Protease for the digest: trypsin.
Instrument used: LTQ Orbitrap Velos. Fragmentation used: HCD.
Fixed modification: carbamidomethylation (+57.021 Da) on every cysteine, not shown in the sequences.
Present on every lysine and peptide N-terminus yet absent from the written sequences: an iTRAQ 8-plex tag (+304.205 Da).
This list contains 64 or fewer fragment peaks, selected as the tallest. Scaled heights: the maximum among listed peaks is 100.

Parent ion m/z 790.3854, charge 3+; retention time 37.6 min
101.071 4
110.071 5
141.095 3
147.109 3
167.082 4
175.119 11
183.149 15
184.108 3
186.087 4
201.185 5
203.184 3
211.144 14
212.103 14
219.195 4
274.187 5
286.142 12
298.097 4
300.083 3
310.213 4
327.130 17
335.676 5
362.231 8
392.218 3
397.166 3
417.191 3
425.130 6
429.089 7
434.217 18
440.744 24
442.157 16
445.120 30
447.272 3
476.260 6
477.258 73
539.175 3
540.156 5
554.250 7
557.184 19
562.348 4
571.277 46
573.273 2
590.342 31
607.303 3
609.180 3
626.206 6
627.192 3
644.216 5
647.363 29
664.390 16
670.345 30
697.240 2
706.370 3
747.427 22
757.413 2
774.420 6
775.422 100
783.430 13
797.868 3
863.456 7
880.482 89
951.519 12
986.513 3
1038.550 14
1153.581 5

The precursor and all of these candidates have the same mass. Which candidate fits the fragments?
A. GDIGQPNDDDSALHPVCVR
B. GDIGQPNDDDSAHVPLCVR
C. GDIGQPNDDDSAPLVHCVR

Chosen: C (GDIGQPNDDDSAPLVHCVR). Matched b and y fragment ions: 16 for A, 16 for B and 22 for C.

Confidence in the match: almost certain, 99%
Identified fragments:
y1: 175.119
y2: 274.187
y3: 434.217
y4: 571.277
y4++: 286.142
y5: 670.345
y5++: 335.676
y6: 783.430
y6++: 392.218
y7: 880.482
y7++: 440.744
y8: 951.519
y8++: 476.260
y9: 1038.550
y10: 1153.581
y14++: 797.868
b1: 362.231
b2: 477.258
b3: 590.342
b4: 647.363
b5: 775.422
b7: 986.513
y3-NH3: 417.191
y4-NH3: 554.250
y7-NH3: 863.456
b5-H2O: 757.413
a3: 562.348
a5: 747.427
int. PL-CO: 183.149
int. PN-CO: 184.108
int. GQ: 186.087
int. PL: 211.144
int. PN: 212.103
int. HC: 298.097
int. PLV: 310.213
int. PND: 327.130
int. VHC: 397.166
int. PNDD: 442.157
int. PLVH: 447.272
int. PNDDD: 557.184
int. PLVHC: 607.303
int. PNDDDS: 644.216
int. PLVHCV: 706.370
imm(Q): 101.071
imm(H): 110.071